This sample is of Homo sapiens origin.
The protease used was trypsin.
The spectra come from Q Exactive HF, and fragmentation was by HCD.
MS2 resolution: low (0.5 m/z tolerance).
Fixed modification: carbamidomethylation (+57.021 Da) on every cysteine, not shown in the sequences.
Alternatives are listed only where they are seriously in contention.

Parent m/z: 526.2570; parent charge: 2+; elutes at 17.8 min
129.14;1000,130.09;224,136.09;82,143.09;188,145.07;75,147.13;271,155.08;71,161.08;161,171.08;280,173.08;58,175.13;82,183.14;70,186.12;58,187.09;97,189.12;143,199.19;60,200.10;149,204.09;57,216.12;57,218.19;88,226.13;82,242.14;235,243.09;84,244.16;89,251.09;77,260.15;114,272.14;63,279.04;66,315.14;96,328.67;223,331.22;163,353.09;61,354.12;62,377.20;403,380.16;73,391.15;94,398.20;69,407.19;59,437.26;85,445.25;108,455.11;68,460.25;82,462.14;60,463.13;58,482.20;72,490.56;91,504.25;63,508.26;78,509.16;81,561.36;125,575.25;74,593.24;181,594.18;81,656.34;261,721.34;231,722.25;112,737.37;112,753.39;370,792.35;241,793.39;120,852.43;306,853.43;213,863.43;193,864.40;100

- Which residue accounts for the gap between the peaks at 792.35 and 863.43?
  The step is 71.08; alanine (A) has residue mass 71.04 and matches it.

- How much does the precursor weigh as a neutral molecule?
  The calculation (m/z − 1.00728) × 2 returns 1050.499 Da.

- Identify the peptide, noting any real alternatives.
  1) STAACTELAK | 0.99

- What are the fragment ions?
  {"y1-H2O+": 129.14, "y1+": 147.13, "a2+": 161.08, "b2-H2O+": 171.08, "b2+": 189.12, "y2-H2O+": 200.10, "y2+": 218.19, "b3-H2O+": 242.14, "b3+": 260.15, "b4+ or y3+": 331.22, "y4+": 460.25, "y5+": 561.36, "b6-NH3+": 575.25, "y6+ or b7+": 721.34, "y7+": 792.35, "y7+ isotope": 793.39, "y8+": 863.43, "y8+ isotope": 864.40}

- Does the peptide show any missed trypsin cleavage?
  None.

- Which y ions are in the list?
  y1, y2, y4, y5, y7 and y8.